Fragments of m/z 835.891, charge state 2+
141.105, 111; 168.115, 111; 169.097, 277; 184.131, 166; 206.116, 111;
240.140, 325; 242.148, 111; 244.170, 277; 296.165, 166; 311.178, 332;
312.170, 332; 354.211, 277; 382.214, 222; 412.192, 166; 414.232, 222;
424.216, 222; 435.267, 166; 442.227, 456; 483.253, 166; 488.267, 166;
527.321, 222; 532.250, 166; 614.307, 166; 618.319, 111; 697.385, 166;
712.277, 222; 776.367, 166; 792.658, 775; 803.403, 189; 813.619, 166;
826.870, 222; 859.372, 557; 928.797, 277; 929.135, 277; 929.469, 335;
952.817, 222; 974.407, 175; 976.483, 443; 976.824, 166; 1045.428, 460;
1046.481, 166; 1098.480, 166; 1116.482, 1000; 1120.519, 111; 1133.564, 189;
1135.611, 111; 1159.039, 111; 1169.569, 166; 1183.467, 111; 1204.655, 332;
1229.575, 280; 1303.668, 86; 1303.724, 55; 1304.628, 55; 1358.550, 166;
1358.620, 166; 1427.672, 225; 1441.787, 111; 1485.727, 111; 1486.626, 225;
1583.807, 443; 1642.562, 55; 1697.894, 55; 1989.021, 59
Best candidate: LAGAEIAADGGGGEEEPK
Probability: 0.90
Mods: none; Formula: C69H111N19O29; Theoretical neutral mass: 1669.7795 Da; Backbone bonds with an ion: 8 of 17; Observed mass: 1669.767 Da; Order not fixed by the main ion series: L1-G3, G10-E16, P17-K18
Fragment assignments: 244.170 [y2] | 859.372 [y9] | 974.407 [y10] | 1045.428 [y11] | 1116.482 [y12] | 1229.575 [y13] | 1358.620 [y14] | 242.148 [b3] | 442.227 [b5] | 697.385 [b8] | 1098.480 [y12-H2O] | 424.216 [b5-H2O] | 414.232 [a5]

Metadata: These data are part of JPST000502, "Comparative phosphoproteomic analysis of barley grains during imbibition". Embryos from imbibed half-grains were extracted in 8 M urea, digested with Lys-C and trypsin, and SDB-XC desalted. Phosphopeptides were enriched by HAMMOC titania tips and analysed by LC-MS/MS on a TripleTOF 5600. The protease here was trypsin. Source instrument: TripleTOF 5600.